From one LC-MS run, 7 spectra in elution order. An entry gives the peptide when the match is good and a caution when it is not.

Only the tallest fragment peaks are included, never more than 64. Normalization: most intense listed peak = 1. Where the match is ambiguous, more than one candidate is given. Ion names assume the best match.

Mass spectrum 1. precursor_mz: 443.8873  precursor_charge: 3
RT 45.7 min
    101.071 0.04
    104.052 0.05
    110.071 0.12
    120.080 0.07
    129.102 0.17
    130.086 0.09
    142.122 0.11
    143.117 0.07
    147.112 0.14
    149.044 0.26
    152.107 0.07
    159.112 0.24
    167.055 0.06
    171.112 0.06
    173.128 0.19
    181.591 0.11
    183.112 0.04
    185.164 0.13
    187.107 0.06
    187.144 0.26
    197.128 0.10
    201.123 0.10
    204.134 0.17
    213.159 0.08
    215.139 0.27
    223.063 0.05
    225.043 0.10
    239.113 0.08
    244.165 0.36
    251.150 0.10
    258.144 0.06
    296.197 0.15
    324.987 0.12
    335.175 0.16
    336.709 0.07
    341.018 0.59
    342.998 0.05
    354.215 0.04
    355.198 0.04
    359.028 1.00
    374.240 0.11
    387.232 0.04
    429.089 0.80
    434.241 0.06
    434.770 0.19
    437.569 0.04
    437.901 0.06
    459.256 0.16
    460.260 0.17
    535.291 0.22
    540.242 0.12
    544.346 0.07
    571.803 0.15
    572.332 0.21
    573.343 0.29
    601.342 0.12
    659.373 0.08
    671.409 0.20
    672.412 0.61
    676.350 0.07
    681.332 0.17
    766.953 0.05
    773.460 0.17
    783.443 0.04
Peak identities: 101.071 imm Q; 104.052 imm M; 110.071 imm H; 129.102 y1-H2O; 130.086 y1-NH3; 147.112 y1; 244.165 y4++; 251.150 b2; 258.144 y2-NH3; 374.240 y3; 540.242 b5; 544.346 y5; 659.373 y6
Suggested sequence: LHSSDMN(deam)GLVQK
Posterior probability: 90%
Matched intensity: 15%; Bond coverage: 7 of 11; Protein: Laminin subunit alpha-4 (LAMA4, Q16363); Residues: 608-619; Precursor neutral mass: 1328.640 Da

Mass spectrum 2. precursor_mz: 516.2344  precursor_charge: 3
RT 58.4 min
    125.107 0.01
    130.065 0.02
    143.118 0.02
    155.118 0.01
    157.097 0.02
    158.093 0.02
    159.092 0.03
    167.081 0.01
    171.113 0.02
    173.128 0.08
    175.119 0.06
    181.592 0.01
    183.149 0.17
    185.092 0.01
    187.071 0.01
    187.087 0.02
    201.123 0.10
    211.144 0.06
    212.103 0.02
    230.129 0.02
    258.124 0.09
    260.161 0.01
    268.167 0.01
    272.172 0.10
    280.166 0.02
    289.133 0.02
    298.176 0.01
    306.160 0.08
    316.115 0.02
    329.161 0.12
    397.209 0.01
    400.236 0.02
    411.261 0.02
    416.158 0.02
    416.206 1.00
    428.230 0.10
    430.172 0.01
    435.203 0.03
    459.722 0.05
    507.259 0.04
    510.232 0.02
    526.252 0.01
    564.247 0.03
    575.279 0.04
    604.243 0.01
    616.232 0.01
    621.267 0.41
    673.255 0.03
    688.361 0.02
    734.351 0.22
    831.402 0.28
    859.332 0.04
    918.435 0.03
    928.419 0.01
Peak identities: 158.093 y1-NH3; 159.092 imm W; 175.119 y1; 272.172 y2; 430.172 b7++; 510.232 prec-H2O+++; 575.279 y5; 616.232 b5; 673.255 b6; 688.361 y6; 859.332 b7
Suggested sequence: DRDNDGWLTSDPR
Posterior probability: 85%
Matched intensity: 10%; Bond coverage: 6 of 12; Protein: Fibrinogen beta chain (FGB, P02675); Residues: 409-421; Precursor neutral mass: 1545.681 Da

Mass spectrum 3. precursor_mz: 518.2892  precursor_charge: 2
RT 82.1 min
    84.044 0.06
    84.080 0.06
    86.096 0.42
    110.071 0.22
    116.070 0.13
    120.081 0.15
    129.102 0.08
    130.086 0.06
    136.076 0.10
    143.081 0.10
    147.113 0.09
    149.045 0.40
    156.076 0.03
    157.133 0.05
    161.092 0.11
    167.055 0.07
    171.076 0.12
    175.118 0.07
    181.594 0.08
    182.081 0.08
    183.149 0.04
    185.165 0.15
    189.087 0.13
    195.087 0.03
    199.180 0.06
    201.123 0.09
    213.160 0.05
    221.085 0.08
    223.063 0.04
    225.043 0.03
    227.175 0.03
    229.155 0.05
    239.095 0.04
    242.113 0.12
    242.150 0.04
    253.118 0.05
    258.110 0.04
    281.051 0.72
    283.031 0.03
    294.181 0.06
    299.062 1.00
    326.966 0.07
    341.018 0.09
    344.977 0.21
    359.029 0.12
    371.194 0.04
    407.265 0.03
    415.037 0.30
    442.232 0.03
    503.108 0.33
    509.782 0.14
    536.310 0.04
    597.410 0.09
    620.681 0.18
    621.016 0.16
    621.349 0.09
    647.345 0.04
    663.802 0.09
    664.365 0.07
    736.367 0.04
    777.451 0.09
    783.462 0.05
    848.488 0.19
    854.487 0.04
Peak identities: no ion series assigned
Suggested sequence: unknown
Precursor neutral mass: 1034.564 Da

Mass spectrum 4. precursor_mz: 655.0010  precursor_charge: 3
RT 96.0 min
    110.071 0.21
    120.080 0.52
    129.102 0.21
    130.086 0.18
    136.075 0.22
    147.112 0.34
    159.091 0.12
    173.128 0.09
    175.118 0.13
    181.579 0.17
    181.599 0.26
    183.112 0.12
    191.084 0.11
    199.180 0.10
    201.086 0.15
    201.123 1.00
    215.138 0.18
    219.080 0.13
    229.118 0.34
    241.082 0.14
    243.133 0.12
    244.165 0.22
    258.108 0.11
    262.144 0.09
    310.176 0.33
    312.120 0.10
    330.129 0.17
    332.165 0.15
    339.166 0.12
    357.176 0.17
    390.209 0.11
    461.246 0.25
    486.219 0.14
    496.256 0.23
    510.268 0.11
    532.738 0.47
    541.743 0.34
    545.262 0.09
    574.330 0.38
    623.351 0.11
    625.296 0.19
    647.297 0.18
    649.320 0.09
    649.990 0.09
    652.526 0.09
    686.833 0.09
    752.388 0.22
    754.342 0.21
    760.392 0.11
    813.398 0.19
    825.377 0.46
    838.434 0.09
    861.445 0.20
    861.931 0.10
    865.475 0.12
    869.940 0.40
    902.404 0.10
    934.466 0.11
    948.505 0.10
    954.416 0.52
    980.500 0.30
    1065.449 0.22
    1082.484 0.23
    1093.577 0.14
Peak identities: 110.071 imm H; 120.080 imm F; 175.118 y1; 390.209 y3; 461.246 y4; 574.330 y5; 649.320 prec-NH3+++; 838.434 y15++; 902.404 b8; 948.505 y9
Suggested sequence: SSIHSFQDLSSSILAQSR
Posterior probability: 90%
Matched intensity: 15%; Bond coverage: 7 of 17; Protein: Perilipin-3 (PLIN3, O60664); Residues: 374-391; Precursor neutral mass: 1961.981 Da

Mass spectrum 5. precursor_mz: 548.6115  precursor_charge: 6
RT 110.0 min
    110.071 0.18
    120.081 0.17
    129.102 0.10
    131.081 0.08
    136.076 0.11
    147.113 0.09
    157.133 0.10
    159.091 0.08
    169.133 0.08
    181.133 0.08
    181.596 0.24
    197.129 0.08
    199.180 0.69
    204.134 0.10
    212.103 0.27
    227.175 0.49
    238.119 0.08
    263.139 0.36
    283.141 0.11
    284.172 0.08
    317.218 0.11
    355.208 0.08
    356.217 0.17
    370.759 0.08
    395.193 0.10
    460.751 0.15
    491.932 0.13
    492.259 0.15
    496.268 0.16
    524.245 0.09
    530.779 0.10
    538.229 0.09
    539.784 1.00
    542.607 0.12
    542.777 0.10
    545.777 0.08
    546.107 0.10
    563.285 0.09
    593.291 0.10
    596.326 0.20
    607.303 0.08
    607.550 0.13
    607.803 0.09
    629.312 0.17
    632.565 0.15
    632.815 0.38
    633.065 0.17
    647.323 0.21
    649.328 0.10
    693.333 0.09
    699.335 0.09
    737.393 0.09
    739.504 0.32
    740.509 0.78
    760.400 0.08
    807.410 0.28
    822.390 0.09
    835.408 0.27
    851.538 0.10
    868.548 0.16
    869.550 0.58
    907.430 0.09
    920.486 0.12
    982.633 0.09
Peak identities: 110.071 imm H; 129.102 y1-H2O; 147.113 y1; 283.141 int. PNA; 284.172 y2; 355.208 y3; 460.751 y8++; 491.932 y14+++; 496.268 y9++; 530.779 y10-H2O++; 539.784 y10++; 545.777 prec-NH3^6; 596.326 y11++; 629.312 b5-H2O; 647.323 b5; 699.335 b19+++; 737.393 y14++; 760.400 b6; 807.410 y7; 907.430 b16++; 920.486 y8
Suggested sequence: K(hex)VADALTNAVAHVDDMPNALSALSDLHAHK
Posterior probability: 40%
Precursor neutral mass: 3285.625 Da

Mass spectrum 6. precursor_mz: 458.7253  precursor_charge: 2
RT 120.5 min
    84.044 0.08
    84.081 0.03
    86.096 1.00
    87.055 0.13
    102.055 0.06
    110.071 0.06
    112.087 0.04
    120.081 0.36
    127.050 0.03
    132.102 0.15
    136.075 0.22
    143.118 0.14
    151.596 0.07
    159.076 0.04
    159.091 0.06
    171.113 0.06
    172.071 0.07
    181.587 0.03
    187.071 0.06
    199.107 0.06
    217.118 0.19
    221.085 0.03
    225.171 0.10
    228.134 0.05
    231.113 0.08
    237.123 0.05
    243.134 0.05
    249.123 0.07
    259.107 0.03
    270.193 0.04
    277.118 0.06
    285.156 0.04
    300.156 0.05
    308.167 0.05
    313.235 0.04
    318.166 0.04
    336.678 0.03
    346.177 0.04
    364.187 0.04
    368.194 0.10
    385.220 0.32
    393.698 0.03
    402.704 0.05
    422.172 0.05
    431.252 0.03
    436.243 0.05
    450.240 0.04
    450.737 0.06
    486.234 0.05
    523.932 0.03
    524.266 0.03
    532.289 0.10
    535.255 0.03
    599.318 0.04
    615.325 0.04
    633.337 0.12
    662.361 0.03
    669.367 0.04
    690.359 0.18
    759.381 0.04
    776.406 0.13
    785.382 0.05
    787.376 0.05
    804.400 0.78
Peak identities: 84.044 imm E-H2O; 86.096 imm L/I; 102.055 a1; 120.081 imm F; 136.075 imm Y; 199.107 y2-H2O; 217.118 y2; 249.123 a2; 259.107 b2-H2O; 277.118 b2; 346.177 y3-H2O; 364.187 y3; 422.172 b3-H2O; 535.255 b4-H2O
Suggested sequence: EFYLFPT
Posterior probability: 45%
Precursor neutral mass: 915.436 Da

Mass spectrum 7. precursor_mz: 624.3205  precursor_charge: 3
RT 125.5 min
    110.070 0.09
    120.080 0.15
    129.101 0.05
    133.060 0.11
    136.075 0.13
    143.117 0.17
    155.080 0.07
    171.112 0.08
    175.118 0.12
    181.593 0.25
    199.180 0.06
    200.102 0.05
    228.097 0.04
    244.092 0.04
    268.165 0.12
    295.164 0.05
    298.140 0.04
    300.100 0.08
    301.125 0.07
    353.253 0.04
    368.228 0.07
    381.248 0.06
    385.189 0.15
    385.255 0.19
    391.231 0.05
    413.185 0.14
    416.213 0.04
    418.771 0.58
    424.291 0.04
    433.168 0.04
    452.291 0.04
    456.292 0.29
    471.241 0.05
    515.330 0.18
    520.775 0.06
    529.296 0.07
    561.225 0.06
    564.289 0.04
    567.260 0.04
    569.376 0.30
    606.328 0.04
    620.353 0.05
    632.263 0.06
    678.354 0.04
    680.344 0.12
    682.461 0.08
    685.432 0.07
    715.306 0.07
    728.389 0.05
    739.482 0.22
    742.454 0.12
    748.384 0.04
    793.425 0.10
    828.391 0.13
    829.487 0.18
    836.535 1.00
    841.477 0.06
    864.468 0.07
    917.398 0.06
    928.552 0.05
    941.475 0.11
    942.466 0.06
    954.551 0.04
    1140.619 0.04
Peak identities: 133.060 y1; 143.117 a2; 171.112 b2; 244.092 y2-H2O; 416.213 b5; 433.168 y4; 529.296 b6; 561.225 y5; 632.263 y6; 728.389 b8; 841.477 b9; 917.398 y9; 954.551 b10; 1140.619 b12
Suggested sequence: AVSSAIAQLLGEVAQGNEN
Posterior probability: 90%
Matched intensity: 13%; Bond coverage: 11 of 18; Protein: Talin-1 (TLN1, Q9Y490); Residues: 1097-1115; Precursor neutral mass: 1869.940 Da

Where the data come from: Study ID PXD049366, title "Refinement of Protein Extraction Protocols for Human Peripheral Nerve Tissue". Source organism: Homo sapiens. Methods study comparing protein extraction protocols for fresh-frozen human sural nerve tissue: 8 M urea versus RIPA buffer, homogenised by Bioruptor sonication or Bullet Blender, plus a combined RIPA-then-urea Bullet Blender protocol. The combined protocol was also applied to different tissue amounts (0.6 to 10 mg) from the same nerve to find the minimum input giving consistent protein identification. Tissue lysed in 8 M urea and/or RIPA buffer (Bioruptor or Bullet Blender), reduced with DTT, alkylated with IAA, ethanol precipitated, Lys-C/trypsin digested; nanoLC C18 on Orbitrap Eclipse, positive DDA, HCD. Conditions of this sample: material: sural nerve tissue, fresh frozen; extract: RIPA buffer then 8 M urea, Bullet Blender; dose: 10000 µg tissue. The digest was prepared with trypsin. Spectra were acquired by HCD fragmentation; the instrument was Orbitrap Eclipse.